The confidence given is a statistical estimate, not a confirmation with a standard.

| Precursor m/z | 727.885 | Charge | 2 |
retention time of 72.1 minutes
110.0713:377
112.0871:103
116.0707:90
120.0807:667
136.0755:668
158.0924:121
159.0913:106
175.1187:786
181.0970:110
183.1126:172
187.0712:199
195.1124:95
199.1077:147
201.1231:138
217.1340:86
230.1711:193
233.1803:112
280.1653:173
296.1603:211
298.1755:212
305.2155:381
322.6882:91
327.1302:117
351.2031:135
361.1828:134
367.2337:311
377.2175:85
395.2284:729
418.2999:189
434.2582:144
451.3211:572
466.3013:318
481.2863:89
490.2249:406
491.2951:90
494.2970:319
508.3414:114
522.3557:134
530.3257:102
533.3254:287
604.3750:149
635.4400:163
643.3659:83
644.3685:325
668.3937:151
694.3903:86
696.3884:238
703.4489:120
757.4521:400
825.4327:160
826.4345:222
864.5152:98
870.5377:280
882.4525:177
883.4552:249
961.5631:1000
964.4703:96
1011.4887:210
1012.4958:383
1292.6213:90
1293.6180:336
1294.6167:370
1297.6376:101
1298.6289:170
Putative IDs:
- [+304.2071]-WLVFDEADR - confident, 99%
Modifications: a TMTpro tag on the N-terminus; Theoretical neutral mass: 1453.7526 Da; Share of listed intensity explained: 21%; Bonds covered: 6 of 8; Precursor neutral mass: 1453.755 Da; Residues the ladder does not order: F4-D5, A7-D8
Identified fragments: y1+ (175.1187), y3+ (361.1828), y4+ (490.2249), y8+ (964.4703), b1+ (491.2951), b2+ (604.3750), b3+ (703.4489), y1-NH3+ (158.0924), imm R-NH3 (112.0871), imm F (120.0807), imm W (159.0913), cleaved tag (305.2155)

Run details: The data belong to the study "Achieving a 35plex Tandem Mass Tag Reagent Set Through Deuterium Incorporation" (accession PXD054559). The sample derives from Homo sapiens. The sample: material: cells. The digesting enzyme was trypsin. Acquired with HCD fragmentation.